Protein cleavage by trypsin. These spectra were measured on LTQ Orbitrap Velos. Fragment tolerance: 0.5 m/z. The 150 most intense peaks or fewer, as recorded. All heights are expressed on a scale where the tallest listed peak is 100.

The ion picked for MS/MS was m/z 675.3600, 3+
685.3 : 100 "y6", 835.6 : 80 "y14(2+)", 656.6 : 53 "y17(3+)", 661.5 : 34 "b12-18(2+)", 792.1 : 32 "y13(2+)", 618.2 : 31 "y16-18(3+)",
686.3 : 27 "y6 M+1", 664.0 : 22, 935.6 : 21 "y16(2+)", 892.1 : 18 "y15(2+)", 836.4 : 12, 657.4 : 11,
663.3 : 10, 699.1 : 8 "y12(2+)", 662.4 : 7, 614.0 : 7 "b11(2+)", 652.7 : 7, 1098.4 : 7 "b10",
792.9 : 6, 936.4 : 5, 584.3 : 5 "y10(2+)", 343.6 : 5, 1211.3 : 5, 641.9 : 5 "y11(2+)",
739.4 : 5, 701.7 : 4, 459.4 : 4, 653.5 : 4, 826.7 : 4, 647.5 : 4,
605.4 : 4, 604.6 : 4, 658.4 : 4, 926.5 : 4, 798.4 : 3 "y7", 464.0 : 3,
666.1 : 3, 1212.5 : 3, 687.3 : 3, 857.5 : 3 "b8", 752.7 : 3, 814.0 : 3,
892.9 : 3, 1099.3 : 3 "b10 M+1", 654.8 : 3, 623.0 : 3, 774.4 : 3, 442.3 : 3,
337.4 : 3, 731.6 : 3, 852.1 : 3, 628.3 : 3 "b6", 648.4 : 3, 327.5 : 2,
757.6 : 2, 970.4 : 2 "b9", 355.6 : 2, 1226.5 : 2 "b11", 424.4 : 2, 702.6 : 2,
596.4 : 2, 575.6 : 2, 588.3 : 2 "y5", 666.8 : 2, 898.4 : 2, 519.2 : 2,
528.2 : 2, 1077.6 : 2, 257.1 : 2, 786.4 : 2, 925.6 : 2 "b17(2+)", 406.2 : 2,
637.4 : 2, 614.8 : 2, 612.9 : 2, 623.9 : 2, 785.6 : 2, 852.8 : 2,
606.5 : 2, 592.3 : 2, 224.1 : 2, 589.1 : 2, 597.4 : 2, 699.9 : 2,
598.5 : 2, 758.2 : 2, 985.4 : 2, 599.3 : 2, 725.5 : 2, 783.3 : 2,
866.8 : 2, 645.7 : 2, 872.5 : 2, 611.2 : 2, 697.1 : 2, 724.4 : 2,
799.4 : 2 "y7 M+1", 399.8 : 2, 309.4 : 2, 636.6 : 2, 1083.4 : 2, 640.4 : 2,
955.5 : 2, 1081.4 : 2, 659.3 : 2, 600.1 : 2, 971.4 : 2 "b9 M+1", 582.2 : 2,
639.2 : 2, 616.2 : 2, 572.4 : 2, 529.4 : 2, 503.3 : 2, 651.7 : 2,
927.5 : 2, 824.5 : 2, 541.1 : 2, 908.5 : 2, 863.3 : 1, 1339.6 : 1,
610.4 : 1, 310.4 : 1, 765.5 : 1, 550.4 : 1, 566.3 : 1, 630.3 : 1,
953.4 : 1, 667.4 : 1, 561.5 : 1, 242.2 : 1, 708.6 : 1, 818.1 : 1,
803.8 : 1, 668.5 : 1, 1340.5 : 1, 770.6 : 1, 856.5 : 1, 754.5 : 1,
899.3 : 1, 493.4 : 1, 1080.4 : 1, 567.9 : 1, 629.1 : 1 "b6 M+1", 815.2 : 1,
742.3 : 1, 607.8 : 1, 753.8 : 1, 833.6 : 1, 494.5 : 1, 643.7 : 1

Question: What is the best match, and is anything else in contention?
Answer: GPSLSWNDIQKLPENAVR
Match probability: 99%

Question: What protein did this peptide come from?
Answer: UTP--glucose-1-phosphate uridylyltransferase (BEMITA_LOCUS4952, A0A9P0F270), residues 96 to 113; the same sequence is also encoded elsewhere (other genes: 1).

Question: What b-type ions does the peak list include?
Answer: b6, b8, b9, b10, b11 and b17.

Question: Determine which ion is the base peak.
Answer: For m/z 685.3, the assignment is y6: the last 6 residues (PENAVR), charge 1+.